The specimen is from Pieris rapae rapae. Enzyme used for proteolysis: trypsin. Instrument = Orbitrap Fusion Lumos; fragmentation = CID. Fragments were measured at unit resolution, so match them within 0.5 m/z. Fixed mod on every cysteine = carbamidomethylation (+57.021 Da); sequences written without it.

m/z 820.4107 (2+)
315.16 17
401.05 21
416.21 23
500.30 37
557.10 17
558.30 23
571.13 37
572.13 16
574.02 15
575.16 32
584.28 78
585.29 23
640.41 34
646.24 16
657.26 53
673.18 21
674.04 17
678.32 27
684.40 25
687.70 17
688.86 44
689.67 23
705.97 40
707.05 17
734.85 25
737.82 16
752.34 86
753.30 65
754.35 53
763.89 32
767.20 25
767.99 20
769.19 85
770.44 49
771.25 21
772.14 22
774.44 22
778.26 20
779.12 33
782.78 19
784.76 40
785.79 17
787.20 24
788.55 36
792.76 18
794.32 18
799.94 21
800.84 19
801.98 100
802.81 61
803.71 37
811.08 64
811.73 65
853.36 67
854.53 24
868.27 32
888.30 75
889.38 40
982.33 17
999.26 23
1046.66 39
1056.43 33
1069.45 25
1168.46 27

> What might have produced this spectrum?
(ac)-ADTAVASETPAPATPAK
Estimated probability: 0.99

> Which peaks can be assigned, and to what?
315.16: y3, 401.05: b4, 416.21: y4, 500.30: b5, 571.13: b6, 572.13: b6 isotope, 584.28: y6, 585.29: y6 isotope, 752.34: y8, 763.89: y16^2+, 787.20: b8, 811.08: precursor-H2O^2+, 853.36: y9, 854.53: y9 isotope, 888.30: b9, 889.38: b9 isotope, 982.33: y10, 1056.43: b11, 1069.45: y11

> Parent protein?
H15 domain-containing protein (PIBRA_LOCUS10724, A0A9P0TP66, Pieris brassicae), residues 2 to 18; number of other genes with the same peptide: 1.

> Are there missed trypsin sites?
No, none.

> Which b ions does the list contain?
b4, b5, b6, b8, b9 and b11.